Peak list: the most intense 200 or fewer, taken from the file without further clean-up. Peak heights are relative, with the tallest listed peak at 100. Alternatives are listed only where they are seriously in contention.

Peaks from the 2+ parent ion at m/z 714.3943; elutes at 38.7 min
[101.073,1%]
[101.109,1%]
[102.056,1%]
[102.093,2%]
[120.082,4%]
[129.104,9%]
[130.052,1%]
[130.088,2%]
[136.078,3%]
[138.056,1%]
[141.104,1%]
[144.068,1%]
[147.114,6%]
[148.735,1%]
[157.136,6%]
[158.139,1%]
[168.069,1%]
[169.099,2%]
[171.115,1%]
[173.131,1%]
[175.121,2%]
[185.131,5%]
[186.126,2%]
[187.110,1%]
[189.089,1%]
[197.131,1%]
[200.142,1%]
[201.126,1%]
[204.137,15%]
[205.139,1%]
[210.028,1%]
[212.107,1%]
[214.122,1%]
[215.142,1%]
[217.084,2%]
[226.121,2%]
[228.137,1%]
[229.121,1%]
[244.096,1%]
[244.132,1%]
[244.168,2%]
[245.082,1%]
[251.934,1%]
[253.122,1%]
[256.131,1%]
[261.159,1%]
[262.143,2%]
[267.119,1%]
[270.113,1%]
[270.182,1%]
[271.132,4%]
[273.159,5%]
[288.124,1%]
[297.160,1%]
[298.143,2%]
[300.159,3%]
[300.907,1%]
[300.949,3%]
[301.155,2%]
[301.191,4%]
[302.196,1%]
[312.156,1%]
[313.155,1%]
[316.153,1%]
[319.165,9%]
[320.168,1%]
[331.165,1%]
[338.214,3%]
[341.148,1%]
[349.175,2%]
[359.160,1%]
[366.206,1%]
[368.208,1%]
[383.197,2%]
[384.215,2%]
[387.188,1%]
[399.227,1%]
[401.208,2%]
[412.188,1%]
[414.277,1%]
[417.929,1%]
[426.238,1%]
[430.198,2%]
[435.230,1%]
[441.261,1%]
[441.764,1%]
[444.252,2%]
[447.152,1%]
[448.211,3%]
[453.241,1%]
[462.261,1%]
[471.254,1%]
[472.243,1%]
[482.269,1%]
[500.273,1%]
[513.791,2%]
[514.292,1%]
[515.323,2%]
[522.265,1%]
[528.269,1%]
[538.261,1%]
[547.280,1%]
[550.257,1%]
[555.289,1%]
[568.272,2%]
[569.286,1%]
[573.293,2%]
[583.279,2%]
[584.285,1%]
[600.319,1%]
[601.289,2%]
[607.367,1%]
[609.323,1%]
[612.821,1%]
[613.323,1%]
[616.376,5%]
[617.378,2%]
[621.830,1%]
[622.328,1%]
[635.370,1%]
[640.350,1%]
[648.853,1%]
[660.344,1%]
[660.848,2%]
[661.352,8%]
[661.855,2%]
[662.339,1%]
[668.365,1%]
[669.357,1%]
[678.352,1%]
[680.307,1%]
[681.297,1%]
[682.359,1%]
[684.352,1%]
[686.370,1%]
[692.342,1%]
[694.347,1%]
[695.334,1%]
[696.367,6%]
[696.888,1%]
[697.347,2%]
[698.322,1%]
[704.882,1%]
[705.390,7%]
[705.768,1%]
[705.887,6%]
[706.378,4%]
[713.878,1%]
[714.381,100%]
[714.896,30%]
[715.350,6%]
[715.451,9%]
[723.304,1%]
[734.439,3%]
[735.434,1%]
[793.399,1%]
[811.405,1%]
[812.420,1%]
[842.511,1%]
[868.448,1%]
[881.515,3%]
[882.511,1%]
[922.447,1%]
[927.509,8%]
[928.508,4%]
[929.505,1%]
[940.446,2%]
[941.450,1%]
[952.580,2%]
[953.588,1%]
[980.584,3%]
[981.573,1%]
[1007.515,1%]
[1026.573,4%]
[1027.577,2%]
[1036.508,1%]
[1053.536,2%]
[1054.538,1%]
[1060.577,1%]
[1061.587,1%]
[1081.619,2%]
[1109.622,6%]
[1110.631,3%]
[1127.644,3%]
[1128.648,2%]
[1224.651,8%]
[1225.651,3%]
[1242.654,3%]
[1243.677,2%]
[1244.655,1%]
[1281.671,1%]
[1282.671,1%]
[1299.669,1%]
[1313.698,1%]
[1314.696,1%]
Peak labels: 204.137 is y2, 319.165 is y3, 129.104 is y1-H2O, 1224.651 is b11, 705.390 is precursor-H2O²⁺, 705.887 is precursor-H2O²⁺ isotope, 1109.622 is b10, 147.114 is y1, 120.082 is imm F, 881.515 is b8, 1225.651 is b11 isotope, 448.211 is y4, 734.439 is b7, 1110.631 is b10 isotope, 980.584 is b9, 130.088 is y1-NH3, 430.198 is y4-H2O, 952.580 is a9, 301.155 is y3-H2O, 186.126 is y2-H2O, 1281.671 is b12, 102.056 is imm E, 882.511 is b8 isotope, 441.261 is b8²⁺, 547.280 is y5, 1060.577 is y10, 368.208 is b3, 635.370 is b6, 612.821 is b11²⁺, 694.347 is y6, 482.269 is y9²⁺, 613.323 is b11²⁺ isotope, 320.168 is y3 isotope, 1282.671 is b12 isotope, 441.764 is b8²⁺ isotope, 953.588 is a9 isotope, 205.139 is y2 isotope, 1061.587 is y10 isotope, 648.853 is y12-NH3²⁺, 101.109 is imm K, 212.107 is b2, 270.182 is int(AVV), 187.110 is y2-NH3
Candidates, best first: {"NPRPAVVFVEN[Deamidated]GK": "firm"}
Mods: deamidation on N11; Precursor mass error: +12.0 ppm; Share of listed intensity explained: 25%; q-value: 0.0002

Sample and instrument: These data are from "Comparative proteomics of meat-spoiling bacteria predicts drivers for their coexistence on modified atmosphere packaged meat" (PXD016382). Sample details: material: bacterial cells; medium: meat simulation medium; time: exponential growth phase. The proteins had been digested by trypsin. Instrument = Q Exactive HF-X; fragmentation = HCD.